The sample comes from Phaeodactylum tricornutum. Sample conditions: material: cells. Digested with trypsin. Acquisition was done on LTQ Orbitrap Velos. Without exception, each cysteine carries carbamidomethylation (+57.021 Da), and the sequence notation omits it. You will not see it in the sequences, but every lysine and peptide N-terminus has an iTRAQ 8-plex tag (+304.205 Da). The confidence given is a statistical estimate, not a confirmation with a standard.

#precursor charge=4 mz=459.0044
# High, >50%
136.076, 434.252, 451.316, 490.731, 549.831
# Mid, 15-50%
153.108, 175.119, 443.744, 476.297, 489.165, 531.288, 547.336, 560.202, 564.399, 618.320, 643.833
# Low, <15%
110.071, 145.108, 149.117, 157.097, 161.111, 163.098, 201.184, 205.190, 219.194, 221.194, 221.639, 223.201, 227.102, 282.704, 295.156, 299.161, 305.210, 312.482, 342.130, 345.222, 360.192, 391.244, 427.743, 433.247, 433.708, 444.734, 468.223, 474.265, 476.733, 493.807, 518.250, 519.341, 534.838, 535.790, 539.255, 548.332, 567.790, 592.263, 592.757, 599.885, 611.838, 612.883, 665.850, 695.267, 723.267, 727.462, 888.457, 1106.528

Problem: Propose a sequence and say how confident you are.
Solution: ELPEDM(ox)AYLK (99%)

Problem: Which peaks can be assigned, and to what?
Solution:
imm Y 136.076
y2++ 282.704
intact tag 305.210
internal PED 342.130
y4-NH3++ 391.244
b1 434.252
y1 451.316
internal PEDM(ox) 489.165
a2 519.341
b2 547.336
internal PEDM(ox)A 560.202
y2 564.399
y8++ 643.833
y3 727.462
b5 888.457
b7 1106.528

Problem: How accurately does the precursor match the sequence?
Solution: Compared with the calculated m/z (459.0036), the error amounts to +1.8 ppm.

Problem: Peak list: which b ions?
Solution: b1, b2, b5 and b7.